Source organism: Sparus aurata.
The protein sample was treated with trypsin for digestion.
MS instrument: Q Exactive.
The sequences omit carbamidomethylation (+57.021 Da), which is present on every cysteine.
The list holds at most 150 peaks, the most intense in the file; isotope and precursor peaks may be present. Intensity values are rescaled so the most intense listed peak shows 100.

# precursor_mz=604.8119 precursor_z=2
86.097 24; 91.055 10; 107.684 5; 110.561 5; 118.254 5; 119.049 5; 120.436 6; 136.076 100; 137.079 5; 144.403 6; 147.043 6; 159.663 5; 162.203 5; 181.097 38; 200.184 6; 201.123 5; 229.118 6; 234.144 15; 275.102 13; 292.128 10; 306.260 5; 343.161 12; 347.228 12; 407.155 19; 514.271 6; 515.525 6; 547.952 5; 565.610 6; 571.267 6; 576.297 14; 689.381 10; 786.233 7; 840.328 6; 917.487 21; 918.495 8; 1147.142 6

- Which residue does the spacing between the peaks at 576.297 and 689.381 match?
  Subtraction gives 113.084, which matches the residue mass of leucine or isoleucine (L/I) (113.084).

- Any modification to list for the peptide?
  Nope.

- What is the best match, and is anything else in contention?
  YQDIINDISK [0.99]

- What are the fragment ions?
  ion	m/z
y2	234.144
y3	347.228
y5	576.297
y6	689.381
y8	917.487
b2	292.128
b3	407.155
y9-H2O++	514.271
b2-NH3	275.102
internal IS	201.123
internal DI	229.118
internal IND	343.161
immonium L/I	86.097
immonium Y	136.076
immonium Y isotope	137.079
y8 isotope	918.495

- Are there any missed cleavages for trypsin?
  No.